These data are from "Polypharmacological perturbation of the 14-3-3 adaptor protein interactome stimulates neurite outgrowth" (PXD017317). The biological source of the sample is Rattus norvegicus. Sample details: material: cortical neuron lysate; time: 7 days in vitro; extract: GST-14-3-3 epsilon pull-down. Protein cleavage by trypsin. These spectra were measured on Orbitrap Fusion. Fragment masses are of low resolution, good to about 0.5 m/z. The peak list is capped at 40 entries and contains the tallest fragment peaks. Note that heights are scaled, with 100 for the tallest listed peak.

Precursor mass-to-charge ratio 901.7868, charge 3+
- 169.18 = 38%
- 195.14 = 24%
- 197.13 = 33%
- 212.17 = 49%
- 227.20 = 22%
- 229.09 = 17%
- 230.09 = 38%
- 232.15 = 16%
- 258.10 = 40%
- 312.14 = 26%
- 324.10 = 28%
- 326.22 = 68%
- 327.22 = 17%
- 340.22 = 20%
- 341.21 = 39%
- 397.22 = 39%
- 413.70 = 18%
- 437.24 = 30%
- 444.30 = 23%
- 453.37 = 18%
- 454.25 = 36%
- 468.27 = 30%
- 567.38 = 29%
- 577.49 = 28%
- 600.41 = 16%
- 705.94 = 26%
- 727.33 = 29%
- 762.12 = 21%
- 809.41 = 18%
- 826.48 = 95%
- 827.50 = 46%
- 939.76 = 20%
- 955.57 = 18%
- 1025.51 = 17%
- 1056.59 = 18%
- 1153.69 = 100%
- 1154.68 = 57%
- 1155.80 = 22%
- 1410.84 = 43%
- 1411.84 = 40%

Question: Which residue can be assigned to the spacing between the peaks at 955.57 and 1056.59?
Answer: The spacing comes out at 101.02. That corresponds to threonine (T), residue mass 101.05.

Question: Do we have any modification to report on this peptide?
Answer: Yes, the following: carbamidomethylation on C6 and carbamidomethylation on C14.

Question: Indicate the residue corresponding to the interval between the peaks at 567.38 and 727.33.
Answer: Between the peaks lies a gap of 159.95, matching cysteine (C) with carbamidomethylation, for which the residue mass is 160.03.

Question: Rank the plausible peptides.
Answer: NPELLC(+57.02)VPVEAAPC(+57.02)PTEPERPLSK
Confidence: confident, 99%

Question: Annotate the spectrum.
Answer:
444.30	y4
600.41	y5
955.57	y8
1056.59	y9
1153.69	y10
577.49	y10(2+)
1410.84	y12
705.94	y12(2+)
212.17	b2
341.21	b3
454.25	b4
567.38	b5
727.33	b6
195.14	b2-17
324.10	b3-17
437.24	b4-17
809.41	b7-17
413.70	y7(2+) or b7(2+)
826.48	b7 or y7
939.76	y17(2+) or b17(2+)
1154.68	y10 13C
1411.84	y12 13C

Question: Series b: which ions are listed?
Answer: b2, b3, b4, b5 and b6.

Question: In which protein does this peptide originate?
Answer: RCG45912, isoform CRA_b (Sapcd2, F7EPX4), residues 156 to 179 (not unique: other genes encoding it, 1).